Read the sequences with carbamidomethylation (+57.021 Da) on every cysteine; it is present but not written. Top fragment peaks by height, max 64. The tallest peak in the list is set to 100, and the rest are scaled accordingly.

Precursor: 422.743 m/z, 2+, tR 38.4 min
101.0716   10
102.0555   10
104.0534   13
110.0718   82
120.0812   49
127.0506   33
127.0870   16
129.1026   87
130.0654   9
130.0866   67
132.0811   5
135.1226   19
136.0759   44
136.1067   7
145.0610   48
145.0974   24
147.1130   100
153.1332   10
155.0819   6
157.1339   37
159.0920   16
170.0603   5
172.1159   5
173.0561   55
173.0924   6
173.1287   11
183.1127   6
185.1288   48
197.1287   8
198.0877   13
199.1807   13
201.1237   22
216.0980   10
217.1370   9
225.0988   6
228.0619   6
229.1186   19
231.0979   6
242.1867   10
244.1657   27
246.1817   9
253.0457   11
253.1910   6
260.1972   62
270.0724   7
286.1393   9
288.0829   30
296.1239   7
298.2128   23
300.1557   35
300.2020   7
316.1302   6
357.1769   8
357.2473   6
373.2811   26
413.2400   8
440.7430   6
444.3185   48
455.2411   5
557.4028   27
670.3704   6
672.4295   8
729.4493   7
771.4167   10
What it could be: {"DGDLALLK": 0.99}
PTMs: none | Intensity explained: 49% | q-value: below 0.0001 | Measured neutral mass: 843.471 Da
Marked peaks: y(1) +K 147.1130 | y(2) +L 260.1972 | y(3) +L 373.2811 | y(4) +A 444.3185 | y(5) +L 557.4028 | y(6) +D 672.4295 | y(7) +G 729.4493 | b(2) +DG 173.0561 | b(3) +D 288.0829 | y(1)-H2O 129.1026 | y(1)-NH3 130.0866 | y(2)-H2O 242.1867 | b(3)-H2O 270.0724 | a(2) 145.0610 | int. GDL 286.1393 | int. LAL 298.2128 | int. DLA 300.1557 | int. GDLA 357.1769 | int. DLAL 413.2400

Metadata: The sample material stems from Mus musculus. The sample: fraction: SAX fraction pH 3. The protease used was trypsin. Fragmentation method: HCD.